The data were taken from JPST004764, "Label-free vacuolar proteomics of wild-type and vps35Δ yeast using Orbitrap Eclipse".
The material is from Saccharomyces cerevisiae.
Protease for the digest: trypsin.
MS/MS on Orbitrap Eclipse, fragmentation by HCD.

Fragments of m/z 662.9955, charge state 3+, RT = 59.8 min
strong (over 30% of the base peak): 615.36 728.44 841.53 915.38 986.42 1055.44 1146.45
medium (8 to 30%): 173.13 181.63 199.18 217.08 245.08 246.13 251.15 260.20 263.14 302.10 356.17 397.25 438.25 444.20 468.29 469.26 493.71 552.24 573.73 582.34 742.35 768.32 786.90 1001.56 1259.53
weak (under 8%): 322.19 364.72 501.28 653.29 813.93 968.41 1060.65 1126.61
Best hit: DEGLHTDFAC[Carbamidomethyl]LLFAHLK, probability 0.99
Modifications: carbamidomethylation on C10; Calculated mass: 1985.9669 Da; Precursor error: -1.1 ppm; Explained intensity: 81%; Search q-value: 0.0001; Precursor neutral mass: 1985.965 Da; Order not fixed by the main ion series: D1-E2, L16-K17
Peaks accounted for: y2 +LK 260.20, y3 +H 397.25, y4 +A 468.29, y5 +F 615.36, y6 +L 728.44, y6++ 364.72, y7 +L 841.53, y8 +C[Carbamidomethyl] 1001.56, y8++ 501.28, y13++ 786.90, b2 +DE 245.08, b3 +G 302.10, b5 +LH 552.24, b6 +T 653.29, b7 +D 768.32, b8 +F 915.38, b9 +A 986.42, b9++ 493.71, b10 +C[Carbamidomethyl] 1146.45, b10++ 573.73, b11 +L 1259.53, b9-H2O 968.41, a2 217.08, LH internal 251.15, AHL internal 322.19, FAH internal 356.17, LFAH internal 469.26